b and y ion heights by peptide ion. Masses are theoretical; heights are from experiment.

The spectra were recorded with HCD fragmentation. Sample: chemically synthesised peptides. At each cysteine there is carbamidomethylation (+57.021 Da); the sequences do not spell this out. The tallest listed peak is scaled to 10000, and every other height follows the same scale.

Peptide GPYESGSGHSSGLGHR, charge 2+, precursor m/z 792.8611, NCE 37
155.081|10000 b2
175.119|3289 y1
318.145|2727 b3
369.199|1882 y3
626.337|1796 y6
713.369|4956 y7
850.428|2419 y8
907.449|3289 y9
1051.503|3462 y11
1138.535|7495 y12
1267.577|4309 y13

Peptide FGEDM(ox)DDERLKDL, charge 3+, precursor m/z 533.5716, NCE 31
132.102|1393 y1
205.097|2927 b2
247.129|1015 y2
322.708|228 y5^2+
334.140|403 b3
375.224|681 y3
387.229|3206 y6^2+
444.743|532 y7^2+
449.167|320 b4
502.256|849 y8^2+
575.774|2208 y9^2+
633.288|3433 y10^2+
644.409|241 y5
697.809|2308 y11^2+
726.320|10000 y12^2+
734.306|266 b12^2+
773.452|787 y6
826.256|398 b7
888.479|903 y7
1003.505|1091 y8

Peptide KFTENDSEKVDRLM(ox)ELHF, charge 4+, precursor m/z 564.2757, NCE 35
166.086|10000 y1
276.171|1669 b2
303.145|8453 y2
310.656|75 b5^2+
368.169|161 b6^2+
377.218|559 b3
416.229|1574 y3
435.232|560 y10^3+
481.250|871 y7^2+
506.261|943 b4
507.257|2326 y12^3+
538.763|1137 y8^2+
545.272|1598 y4
545.600|862 y13^3+
583.614|748 y14^3+
588.298|2677 y9^2+
589.788|252 b10^2+
613.625|856 b15^3+
626.628|682 y15^3+
651.319|356 b16^3+
652.345|2025 y10^2+
660.311|2714 y16^3+
709.333|1457 y17^3+
716.866|778 y11^2+
735.331|1496 b6
760.382|1564 y12^2+
817.896|674 y13^2+
822.363|242 b7
874.917|1473 y14^2+
919.933|579 b15^2+
939.439|943 y15^2+
951.405|359 b8
976.475|371 b16^2+
989.962|471 y16^2+

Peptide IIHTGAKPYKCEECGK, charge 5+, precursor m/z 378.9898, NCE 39
147.113|4766 y1
204.134|6641 y2
364.165|10000 y3
455.691|1481 y7^2+
493.208|3132 y4
537.223|1271 y8^2+
585.750|1132 y9^2+
622.250|2715 y5
782.281|8267 y6
910.376|3381 y7
1073.439|2068 y8
1170.492|1277 y9

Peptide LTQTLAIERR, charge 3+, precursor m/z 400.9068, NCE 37
166.114|1713 y2^2+
175.119|10000 y1
215.139|2107 b2
287.177|857 y4^2+
322.696|2103 y5^2+
331.220|2220 y2
343.198|300 b3
379.238|2308 y6^2+
429.761|2678 y7^2+
444.245|463 b4
460.263|845 y3
493.791|2489 y8^2+
544.315|2634 y9^2+
557.329|635 b5
573.347|1157 y4
628.366|1650 b6
644.384|1884 y5
741.451|709 b7
757.468|955 y6
858.516|900 y7

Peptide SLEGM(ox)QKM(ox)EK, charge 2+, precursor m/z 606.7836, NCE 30
147.113|4080 y1
201.123|10000 b2
276.155|692 y2
330.166|670 b3
387.187|591 b4
423.191|1833 y3
442.204|6362 y7^2+
506.726|8828 y8^2+
551.286|782 y4
563.268|3308 y9^2+
679.344|682 y5
883.401|5586 y7
1012.444|5962 y8
1066.454|808 b9

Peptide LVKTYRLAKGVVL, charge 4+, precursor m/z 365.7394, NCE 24
132.102|10000 y1
213.160|3215 b2
231.170|696 y2
341.255|172 b3
358.566|105 b9^3+
377.573|137 b10^3+
381.237|413 b6^2+
410.596|3616 b11^3+
416.599|888 y11^3+
428.292|1425 y8^2+
442.302|225 b4
443.619|5786 b12^3+
449.622|4497 y12^3+
473.298|415 b8^2+
509.824|1583 y9^2+
537.345|2346 b9^2+
560.348|2803 y10^2+
565.856|3625 b10^2+
615.390|6089 b11^2+
624.395|1085 y11^2+
761.467|214 b6
945.588|139 b8
1018.641|280 y9

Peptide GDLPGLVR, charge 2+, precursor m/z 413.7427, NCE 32
173.056|508 b2
175.119|1125 y1
271.176|5996 y5^2+
274.187|339 y2
286.140|190 b3
327.719|95 y6^2+
383.193|13 b4
387.271|498 y3
440.214|8 b5
444.293|3967 y4
541.346|10000 y5
654.430|295 y6

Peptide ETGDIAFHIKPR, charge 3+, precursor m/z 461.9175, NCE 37
175.119|6338 y1
272.172|9648 y2
325.708|9531 y5^2+
399.243|4470 y6^2+
400.267|6489 y3
434.761|5869 y7^2+
491.303|3188 y8^2+
513.351|10000 y4
577.327|2371 y10^2+
650.410|7930 y5
797.478|4382 y6
868.515|2964 y7

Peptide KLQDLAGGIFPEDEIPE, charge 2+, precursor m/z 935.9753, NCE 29
148.060|144 y1
245.113|10000 y2
358.197|189 y3
370.245|66 b3
485.272|116 b4
522.298|42 b10^2+
570.824|48 b11^2+
598.356|191 b5
635.346|42 b12^2+
669.393|387 b6
692.859|150 b13^2+
726.414|146 b7
757.380|304 b14^2+
783.436|235 b8
813.922|83 b15^2+
828.362|118 y7
896.520|1262 b9
975.431|123 y8
1043.588|2341 b10
1269.684|59 b12
1384.711|86 b13
1513.753|220 b14
1626.837|430 b15

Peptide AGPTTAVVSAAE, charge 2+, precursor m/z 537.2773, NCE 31
129.066|220 b2
148.060|10000 y1
219.098|9414 y2
226.119|189 b3
290.135|1234 y3
327.166|683 b4
377.167|2461 y4
428.214|462 b5
476.235|1797 y5
499.251|1447 b6
575.304|258 y6
598.320|2668 b7
697.388|1498 b8
784.420|738 b9
855.457|647 b10
926.494|463 b11

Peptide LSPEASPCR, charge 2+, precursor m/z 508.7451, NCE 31
175.119|420 y1
201.123|726 b2
408.687|10000 y7^2+
432.202|689 y3
452.203|647 y8^2+
519.234|750 y4
590.271|1836 y5
719.314|1125 y6
816.367|1440 y7
903.399|154 y8

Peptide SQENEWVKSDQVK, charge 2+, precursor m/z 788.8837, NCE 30
147.113|4446 y1
216.098|10000 b2
246.181|2854 y2
345.140|3264 b3
374.240|2457 y3
459.183|1093 b4
489.267|1976 y4
495.274|509 y8^2+
559.796|283 y9^2+
576.299|6592 y5
588.226|4651 b5
602.267|262 b10^2+
616.817|3401 y10^2+
666.297|870 b11^2+
681.338|5713 y11^2+
704.394|9678 y6
715.831|210 b12^2+
745.368|1305 y12^2+
774.305|2170 b6
803.462|7285 y7
873.374|2466 b7
989.541|7915 y8
1088.501|279 b9
1118.584|2878 y9
1203.528|2817 b10
1232.627|3770 y10
1331.586|1451 b11
1361.670|4194 y11
1430.655|1146 b12

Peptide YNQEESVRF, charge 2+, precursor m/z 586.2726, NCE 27
166.086|2048 y1
278.114|4829 b2
322.187|2244 y2
406.172|865 b3
421.256|842 y3
447.719|1209 y7^2+
503.733|1058 b8^2+
504.741|1086 y8^2+
508.288|3979 y4
637.330|5708 y5
766.373|7388 y6
894.432|10000 y7
1008.474|2615 y8